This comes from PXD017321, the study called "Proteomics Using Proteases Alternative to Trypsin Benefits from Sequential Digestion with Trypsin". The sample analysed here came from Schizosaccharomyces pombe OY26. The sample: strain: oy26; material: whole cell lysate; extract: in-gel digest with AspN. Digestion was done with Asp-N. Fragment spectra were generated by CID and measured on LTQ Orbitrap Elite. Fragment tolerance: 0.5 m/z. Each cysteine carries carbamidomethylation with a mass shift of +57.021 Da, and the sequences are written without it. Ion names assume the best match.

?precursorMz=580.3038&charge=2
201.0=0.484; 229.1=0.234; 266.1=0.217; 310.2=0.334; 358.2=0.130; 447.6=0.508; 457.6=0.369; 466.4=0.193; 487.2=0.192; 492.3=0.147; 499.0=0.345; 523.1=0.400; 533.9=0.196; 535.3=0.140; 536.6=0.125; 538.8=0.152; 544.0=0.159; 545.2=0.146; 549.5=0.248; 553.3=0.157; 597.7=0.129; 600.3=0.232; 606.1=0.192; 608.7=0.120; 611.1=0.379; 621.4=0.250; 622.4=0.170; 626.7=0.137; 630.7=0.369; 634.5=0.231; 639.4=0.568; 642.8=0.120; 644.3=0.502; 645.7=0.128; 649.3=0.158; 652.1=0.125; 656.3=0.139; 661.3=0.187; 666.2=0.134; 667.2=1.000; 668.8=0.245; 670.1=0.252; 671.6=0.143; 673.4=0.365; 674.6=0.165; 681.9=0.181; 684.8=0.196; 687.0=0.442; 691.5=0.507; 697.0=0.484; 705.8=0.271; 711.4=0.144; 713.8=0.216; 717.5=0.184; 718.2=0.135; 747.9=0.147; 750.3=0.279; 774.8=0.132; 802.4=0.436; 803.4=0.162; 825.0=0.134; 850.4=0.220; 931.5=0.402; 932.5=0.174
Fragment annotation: 310.2 [y(2)]; 673.4 [y(5)]; 802.4 [y(6)]; 931.5 [y(7)]; 466.4 [y(7)++]; 229.1 [b(2)]; 358.2 [b(3)]; 487.2 [b(4)]; 600.3 [b(5)]; 850.4 [b(7)]; 201.0 [a(2)]; 803.4 [y(6) 13C]; 932.5 [y(7) 13C]
Likeliest peptide: DLEELIHKY
Conf.: almost certain
Elemental formula: C53H82N12O17 | Theoretical neutral mass: 1158.5921 Da | Intensity explained: 22% | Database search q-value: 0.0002 | Protein match: AMP deaminase (ada1, P50998) | Neutral mass: 1158.593 Da